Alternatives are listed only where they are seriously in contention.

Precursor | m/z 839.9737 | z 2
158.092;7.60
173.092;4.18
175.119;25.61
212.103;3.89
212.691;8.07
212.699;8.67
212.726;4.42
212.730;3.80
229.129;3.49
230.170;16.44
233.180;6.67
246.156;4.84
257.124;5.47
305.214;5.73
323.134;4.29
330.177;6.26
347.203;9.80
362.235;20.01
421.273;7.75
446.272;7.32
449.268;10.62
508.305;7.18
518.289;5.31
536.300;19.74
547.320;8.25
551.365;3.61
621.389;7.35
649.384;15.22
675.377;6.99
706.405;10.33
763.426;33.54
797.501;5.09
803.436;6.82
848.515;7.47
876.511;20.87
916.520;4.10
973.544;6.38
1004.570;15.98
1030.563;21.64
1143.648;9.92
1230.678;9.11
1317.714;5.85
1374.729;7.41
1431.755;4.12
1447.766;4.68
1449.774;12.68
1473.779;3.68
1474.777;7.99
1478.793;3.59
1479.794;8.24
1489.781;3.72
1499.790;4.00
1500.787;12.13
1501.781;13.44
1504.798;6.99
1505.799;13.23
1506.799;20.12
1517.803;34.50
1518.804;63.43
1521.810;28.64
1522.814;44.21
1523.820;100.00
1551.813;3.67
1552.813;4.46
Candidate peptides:
  [+304.2071]-GSSLGGLQQTVTAR (99%)
PTMs: a TMTpro tag on the N-terminus
Theoretical neutral mass: 1677.9334 Da
Stretches of unproven order: none
Identified fragments: y1-NH3 (158.09), y1 (175.12), y2-NH3 (229.13), y2 (246.16), tag ion (305.21), y3-NH3 (330.18), y3 (347.20), b1 (362.24), a2 (421.27), y4 (446.27), b2 (449.27), a3 (508.31), b3-H2O (518.29), b3 (536.30), y5 (547.32), a4 (621.39), b4 (649.38), y6 (675.38), b5 (706.41), b6 (763.43), y7 (803.44), a7 (848.52), b7 (876.51), y8 (916.52), y9 (973.54), b8 (1004.57), y10 (1030.56), y11 (1143.65), y12 (1230.68), y13 (1317.71)

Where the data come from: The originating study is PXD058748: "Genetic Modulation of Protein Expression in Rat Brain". The sample analysed here came from Rattus norvegicus. Sample details: material: whole brain. Digestion: trypsin. Mass spectrometer: Orbitrap Fusion. Fragmentation method: HCD.